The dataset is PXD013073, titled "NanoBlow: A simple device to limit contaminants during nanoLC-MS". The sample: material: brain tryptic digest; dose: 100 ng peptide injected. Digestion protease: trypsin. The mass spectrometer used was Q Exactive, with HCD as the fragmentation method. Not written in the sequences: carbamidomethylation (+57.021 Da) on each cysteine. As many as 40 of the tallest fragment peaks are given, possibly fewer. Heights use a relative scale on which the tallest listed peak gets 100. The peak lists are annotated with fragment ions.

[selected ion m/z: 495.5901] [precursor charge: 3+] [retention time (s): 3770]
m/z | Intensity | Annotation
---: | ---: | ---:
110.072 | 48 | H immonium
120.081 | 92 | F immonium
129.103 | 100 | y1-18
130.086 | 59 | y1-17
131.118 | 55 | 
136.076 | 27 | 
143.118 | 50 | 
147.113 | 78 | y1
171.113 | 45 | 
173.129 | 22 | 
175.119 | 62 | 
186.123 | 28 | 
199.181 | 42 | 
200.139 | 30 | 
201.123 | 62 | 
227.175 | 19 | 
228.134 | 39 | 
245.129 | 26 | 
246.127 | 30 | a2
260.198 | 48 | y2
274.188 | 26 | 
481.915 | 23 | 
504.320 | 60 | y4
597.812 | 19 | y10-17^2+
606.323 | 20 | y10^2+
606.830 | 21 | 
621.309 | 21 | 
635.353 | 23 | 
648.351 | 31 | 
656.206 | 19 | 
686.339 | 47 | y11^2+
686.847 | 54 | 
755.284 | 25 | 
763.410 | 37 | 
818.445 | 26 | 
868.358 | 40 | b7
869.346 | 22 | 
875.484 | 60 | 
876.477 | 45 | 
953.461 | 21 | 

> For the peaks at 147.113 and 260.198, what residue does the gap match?
Gap 113.085: leucine or isoleucine (L/I), residue mass 113.084.

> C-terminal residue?
K, lysine.

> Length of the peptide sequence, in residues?
The peptide has 12 residues.

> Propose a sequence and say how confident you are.
* LCNDHEVLPFIK	99%

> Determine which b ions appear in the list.
b7.